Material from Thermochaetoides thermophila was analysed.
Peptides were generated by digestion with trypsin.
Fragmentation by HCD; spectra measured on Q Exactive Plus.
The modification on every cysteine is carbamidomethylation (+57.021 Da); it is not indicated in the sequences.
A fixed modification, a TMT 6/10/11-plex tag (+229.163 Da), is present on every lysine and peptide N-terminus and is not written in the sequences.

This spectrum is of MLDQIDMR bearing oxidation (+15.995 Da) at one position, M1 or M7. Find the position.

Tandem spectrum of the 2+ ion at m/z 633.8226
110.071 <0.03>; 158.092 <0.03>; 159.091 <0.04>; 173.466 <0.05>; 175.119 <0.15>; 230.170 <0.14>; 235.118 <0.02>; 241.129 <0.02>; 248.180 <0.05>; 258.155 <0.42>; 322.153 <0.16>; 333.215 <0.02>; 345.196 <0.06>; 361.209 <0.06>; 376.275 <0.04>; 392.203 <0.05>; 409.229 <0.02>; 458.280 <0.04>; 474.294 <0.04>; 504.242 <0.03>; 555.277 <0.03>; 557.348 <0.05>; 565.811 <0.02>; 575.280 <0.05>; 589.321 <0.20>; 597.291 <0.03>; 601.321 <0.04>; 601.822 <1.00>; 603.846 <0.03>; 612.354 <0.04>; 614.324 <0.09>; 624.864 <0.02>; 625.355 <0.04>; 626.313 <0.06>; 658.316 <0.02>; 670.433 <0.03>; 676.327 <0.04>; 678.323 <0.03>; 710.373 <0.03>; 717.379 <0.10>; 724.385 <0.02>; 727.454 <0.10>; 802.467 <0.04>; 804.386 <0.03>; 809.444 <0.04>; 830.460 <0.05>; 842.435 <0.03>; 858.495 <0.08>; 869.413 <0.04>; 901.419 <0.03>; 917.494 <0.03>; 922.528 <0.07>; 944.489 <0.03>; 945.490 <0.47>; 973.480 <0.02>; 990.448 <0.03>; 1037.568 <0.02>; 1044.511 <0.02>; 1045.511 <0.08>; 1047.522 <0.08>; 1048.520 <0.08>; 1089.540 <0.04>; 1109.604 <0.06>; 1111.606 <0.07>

The site is M7, that is, MLDQIDM(+15.99)R. Agreement with y2 at 322.153, b3 at 589.321 and b6 at 945.490 is found for M7 but not for M1.

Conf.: very high, 99%
Peak labels:
158.092	y1-NH3
175.119	y1
230.170	intact tag
258.155	y2-CH4SO
322.153	y2
333.215	a1
361.209	b1
474.294	b2
589.321	b3
601.822	p-CH4SO++
614.324	y5-CH4SO
678.323	y5
717.379	b4
802.467	a5
830.460	b5
842.435	y7-CH4SO
917.494	a6
945.490	b6